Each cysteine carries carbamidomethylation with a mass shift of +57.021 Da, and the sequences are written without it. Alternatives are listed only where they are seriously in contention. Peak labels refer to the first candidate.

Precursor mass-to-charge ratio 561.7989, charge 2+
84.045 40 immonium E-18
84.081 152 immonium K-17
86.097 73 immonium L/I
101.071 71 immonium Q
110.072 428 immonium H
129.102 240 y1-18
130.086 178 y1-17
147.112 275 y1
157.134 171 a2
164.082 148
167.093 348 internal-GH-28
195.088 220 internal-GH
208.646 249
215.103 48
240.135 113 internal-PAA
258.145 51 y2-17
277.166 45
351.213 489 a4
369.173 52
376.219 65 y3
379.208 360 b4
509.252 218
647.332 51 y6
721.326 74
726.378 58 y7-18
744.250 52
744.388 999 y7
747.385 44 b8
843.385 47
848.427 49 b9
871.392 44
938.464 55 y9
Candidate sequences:
1) ALGHPAAETQK | 0.99
Modified residues: none | Elemental formula: C48H79N15O16 | Theoretical neutral mass: 1121.5829 Da | Backbone bonds with an ion: 6 of 10 | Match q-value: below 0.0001 | Species: Amycolatopsis mediterranei | Neutral mass: 1121.583 Da | Order not shown by the fragments: A1-L2, G3-H4, A6-E8

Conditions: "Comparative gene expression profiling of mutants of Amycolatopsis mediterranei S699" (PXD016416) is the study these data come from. The sample material stems from Amycolatopsis mediterranei S699. Recorded for this sample: material: cells. Proteins were proteolysed with trypsin. Data were collected on Q Exactive.